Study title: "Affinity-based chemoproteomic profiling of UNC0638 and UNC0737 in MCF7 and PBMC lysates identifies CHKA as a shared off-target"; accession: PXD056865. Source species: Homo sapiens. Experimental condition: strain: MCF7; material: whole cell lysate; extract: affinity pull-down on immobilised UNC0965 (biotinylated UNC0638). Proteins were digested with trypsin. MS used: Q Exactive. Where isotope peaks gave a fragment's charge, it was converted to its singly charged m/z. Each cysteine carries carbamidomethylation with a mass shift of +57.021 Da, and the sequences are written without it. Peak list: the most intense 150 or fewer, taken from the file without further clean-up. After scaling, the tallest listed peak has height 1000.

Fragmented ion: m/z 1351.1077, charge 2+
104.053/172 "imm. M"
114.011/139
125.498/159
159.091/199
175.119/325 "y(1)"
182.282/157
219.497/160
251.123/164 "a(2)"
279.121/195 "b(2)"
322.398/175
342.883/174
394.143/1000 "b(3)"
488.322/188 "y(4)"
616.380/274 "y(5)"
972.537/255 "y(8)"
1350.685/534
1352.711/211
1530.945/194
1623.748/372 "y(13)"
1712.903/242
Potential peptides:
* MFDLNGDGEVDMEEFEQVQSIIR: 90%
Modifications: none
Formula: C115H177N29O42S2
Mass error: -1.4 ppm
Matched intensity: 56%
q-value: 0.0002
Order not shown by the fragments: M1-F2, L4-V10, D11-F15, E16-V18, S20-I22